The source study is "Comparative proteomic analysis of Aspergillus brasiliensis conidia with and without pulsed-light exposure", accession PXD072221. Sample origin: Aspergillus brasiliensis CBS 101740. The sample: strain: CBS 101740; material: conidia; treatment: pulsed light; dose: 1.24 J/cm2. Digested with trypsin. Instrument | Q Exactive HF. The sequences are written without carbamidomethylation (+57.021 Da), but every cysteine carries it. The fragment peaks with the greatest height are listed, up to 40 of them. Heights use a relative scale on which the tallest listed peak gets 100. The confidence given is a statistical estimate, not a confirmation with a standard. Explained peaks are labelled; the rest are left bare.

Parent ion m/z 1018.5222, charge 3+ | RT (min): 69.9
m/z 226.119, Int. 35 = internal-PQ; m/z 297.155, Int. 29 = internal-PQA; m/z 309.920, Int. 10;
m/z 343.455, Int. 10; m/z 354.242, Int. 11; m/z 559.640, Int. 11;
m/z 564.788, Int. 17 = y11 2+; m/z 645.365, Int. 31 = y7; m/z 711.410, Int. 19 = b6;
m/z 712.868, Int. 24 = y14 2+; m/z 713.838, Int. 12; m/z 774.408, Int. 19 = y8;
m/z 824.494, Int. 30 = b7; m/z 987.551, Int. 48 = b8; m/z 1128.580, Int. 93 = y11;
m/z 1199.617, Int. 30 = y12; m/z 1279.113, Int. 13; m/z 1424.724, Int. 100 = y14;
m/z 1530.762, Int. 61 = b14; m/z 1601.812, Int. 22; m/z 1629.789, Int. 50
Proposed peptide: RIEQIALYGGQGDEVPQAPWAEGAIGTAR (90%)
Modifications: none; Calculated monoisotopic mass: 3052.5366 Da; Mass error: +2.7 ppm; Share of listed intensity explained: 79%; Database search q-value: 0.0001; Protein's organism: Aspergillus brasiliensis; Order not shown by the fragments: R1-A6, G9-E14, P16-Q17, P19-A21, G23-R29